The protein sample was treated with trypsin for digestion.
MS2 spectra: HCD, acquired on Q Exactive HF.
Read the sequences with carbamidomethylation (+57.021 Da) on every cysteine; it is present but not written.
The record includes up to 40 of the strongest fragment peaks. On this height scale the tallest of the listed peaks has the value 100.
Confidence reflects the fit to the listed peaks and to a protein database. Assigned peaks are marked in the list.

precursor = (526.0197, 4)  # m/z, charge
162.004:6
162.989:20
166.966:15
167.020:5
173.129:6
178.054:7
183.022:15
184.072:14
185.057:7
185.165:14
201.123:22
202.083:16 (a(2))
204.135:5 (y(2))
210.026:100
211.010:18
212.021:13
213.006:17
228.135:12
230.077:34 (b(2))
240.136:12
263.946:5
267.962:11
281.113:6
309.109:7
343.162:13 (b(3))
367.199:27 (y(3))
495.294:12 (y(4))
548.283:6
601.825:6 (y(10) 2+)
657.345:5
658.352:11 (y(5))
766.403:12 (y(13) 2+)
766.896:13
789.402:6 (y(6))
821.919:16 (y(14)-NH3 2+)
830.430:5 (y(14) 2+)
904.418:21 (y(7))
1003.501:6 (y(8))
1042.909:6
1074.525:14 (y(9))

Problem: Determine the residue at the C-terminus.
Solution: It is lysine (K).

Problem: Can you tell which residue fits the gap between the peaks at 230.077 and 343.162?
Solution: The distance between the peaks is 113.085, which fits the residue mass of leucine or isoleucine (L/I), 113.084.

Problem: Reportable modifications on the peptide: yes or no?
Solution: No.

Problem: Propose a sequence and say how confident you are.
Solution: NDIVQSLEKAVDMYKYGK, probability 99%

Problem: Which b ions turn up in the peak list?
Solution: b2 and b3.